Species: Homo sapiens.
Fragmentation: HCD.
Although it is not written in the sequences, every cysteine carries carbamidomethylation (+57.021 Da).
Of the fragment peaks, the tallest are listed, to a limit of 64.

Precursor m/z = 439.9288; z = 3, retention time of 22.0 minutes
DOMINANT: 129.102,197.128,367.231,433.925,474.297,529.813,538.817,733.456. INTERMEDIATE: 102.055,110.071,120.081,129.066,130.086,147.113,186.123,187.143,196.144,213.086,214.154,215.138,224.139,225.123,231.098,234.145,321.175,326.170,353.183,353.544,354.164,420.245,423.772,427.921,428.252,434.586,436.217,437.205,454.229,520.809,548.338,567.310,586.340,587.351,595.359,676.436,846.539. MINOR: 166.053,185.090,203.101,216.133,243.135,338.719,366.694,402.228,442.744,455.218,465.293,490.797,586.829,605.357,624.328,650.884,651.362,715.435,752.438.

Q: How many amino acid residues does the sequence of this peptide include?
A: Length: 12 residues.

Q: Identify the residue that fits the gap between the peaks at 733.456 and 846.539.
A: They sit 113.083 apart, and that matches leucine or isoleucine (L/I) (residue mass 113.084).

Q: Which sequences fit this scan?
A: QIETIGKKVSSK
Certainty: confident

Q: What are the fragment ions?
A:
* 147.11 = y1
* 234.15 = y2
* 321.18 = y3
* 420.25 = y4
* 548.34 = y5
* 676.44 = y6
* 338.72 = y6^2+
* 733.46 = y7
* 367.23 = y7^2+
* 846.54 = y8
* 423.77 = y8^2+
* 474.30 = y9^2+
* 538.82 = y10^2+
* 595.36 = y11^2+
* 586.34 = b11^2+
* 129.10 = y1-18
* 130.09 = y1-17
* 216.13 = y2-18
* 465.29 = y9-18^2+
* 529.81 = y10-18^2+
* 224.14 = b2-18
* 225.12 = b2-17
* 353.18 = b3-18
* 354.16 = b3-17
* 454.23 = b4-18
* 455.22 = b4-17
* 567.31 = b5-18
* 624.33 = b6-18
* 490.80 = b9-17^2+
* 214.15 = a2
* 433.93 = precursor-18^3+
* 186.12 = GK internal
* 187.14 = TI-28 internal
* 197.13 = TI-18 internal
* 203.10 = ET-28 internal
* 213.09 = ET-18 internal
* 215.14 = TI internal
* 231.10 = ET internal
* 243.14 = IE internal
* 102.06 = imm. E